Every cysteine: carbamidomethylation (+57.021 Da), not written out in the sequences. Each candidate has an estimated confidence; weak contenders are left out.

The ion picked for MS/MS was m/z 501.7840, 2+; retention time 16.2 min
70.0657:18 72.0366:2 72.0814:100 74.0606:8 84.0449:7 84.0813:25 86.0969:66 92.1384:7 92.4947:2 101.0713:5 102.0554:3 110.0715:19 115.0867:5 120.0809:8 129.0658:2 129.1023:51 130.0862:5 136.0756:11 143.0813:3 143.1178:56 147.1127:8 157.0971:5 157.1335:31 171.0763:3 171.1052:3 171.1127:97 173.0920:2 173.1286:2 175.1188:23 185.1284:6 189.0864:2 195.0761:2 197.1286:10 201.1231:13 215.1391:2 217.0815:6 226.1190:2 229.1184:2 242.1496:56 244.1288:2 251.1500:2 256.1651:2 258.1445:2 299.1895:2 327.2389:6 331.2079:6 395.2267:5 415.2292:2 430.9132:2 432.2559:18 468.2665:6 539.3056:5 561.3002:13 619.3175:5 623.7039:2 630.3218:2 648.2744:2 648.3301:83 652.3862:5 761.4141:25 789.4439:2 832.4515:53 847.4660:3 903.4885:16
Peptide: VAAISETGVR
Posterior probability: 99%
Close rivals: none
Modified residues: none; Calculated monoisotopic mass: 1001.5506 Da; Intensity explained: 81%; Bond coverage: 8 of 9; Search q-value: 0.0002; Residues the ladder does not order: G8-V9
Labelled peaks: 72.0814 (immonium V); 74.0606 (immonium T); 84.0449 (immonium E-H2O); 86.0969 (immonium L/I); 102.0554 (immonium E); 115.0867 (internal AA-CO); 129.1023 (internal GV-CO); 143.0813 (internal AA); 143.1178 (a2); 157.0971 (internal GV); 157.1335 (internal AI-CO); 171.1127 (b2); 173.1286 (internal IS-CO); 175.1188 (y1); 185.1284 (internal AI); 189.0864 (internal SE-CO); 201.1231 (internal IS); 217.0815 (internal SE); 242.1496 (b3); 256.1651 (internal AAI); 258.1445 (internal TGV); 331.2079 (y3); 415.2292 (y4-NH3); 432.2559 (y4); 561.3002 (y5); 630.3218 (y6-H2O); 648.3301 (y6); 761.4141 (y7); 832.4515 (y8); 903.4885 (y9)

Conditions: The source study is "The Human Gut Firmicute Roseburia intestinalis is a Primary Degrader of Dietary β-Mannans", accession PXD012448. Species of origin: Roseburia intestinalis L1-82. Sample conditions: strain: L1-82; genome: PRJNA30005; medium: YCFA with 0.5% acetylated galactoglucomannan; time: mid-exponential phase. Protein cleavage by trypsin. Mass spectrometer Q Exactive, fragmentation HCD.